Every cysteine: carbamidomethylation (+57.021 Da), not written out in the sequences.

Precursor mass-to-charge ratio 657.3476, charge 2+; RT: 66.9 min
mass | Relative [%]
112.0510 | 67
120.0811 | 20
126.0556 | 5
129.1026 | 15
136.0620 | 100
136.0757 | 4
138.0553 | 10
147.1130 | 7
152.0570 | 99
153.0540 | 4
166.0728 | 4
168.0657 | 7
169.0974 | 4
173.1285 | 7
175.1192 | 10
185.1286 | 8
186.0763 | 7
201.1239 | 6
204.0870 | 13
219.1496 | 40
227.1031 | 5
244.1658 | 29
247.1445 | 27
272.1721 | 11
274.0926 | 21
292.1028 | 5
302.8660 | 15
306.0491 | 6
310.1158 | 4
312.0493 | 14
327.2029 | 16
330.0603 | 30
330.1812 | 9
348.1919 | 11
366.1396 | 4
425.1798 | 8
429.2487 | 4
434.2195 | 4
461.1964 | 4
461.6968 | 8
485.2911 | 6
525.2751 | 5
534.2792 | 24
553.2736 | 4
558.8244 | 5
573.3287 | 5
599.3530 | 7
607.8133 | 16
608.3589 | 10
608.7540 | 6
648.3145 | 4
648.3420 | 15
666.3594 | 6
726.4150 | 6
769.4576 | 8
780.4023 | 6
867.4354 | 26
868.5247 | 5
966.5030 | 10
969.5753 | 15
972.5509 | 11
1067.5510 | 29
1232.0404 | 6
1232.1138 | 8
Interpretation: VFTVSNIKT[Phospho]PK [secure, 99%]
Mods: phosphorylation on T9
Calculated mass: 1312.6792 Da
Precursor error: +1.1 ppm
Share of listed intensity explained: 45%
Taxon: Homo sapiens
Precursor neutral mass: 1312.681 Da
Peaks accounted for:
- y1, 147.1130
- y2, 244.1658
- y3, 425.1798
- y4, 553.2736
- y5, 666.3594
- y6, 780.4023
- y7, 867.4354
- y7^2, 434.2195
- y8, 966.5030
- y9, 1067.5510
- y9^2, 534.2792
- y10^2, 607.8133
- b2, 247.1445
- b3, 348.1919
- b6, 648.3420
- y1-H2O, 129.1026
- y3-H3PO4, 327.2029
- y7-H3PO4, 769.4576
- y8-H3PO4, 868.5247
- y9-H3PO4, 969.5753
- y9-H3PO4^2, 485.2911
- y9-H2O^2, 525.2751
- y10-H3PO4^2, 558.8244
- b3-H2O, 330.1812
- b4-H2O, 429.2487
- b9-H3PO4, 972.5509
- a2, 219.1496
- prec-H3PO4^2, 608.3589
- internal TV-CO, 173.1285
- internal TV, 201.1239
- internal KT[Phospho], 310.1158
- immonium F, 120.0811

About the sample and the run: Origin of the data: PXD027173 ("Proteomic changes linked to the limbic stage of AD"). This one is from Homo sapiens. Conditions of this sample: material: brain tissue, entorhinal cortex; clinical group: Alzheimer's disease (Braak stage III-IV); extract: Fe(III)-IMAC phosphopeptide enrichment. Proteolytic enzyme: trypsin. Setup: Q Exactive HF, HCD.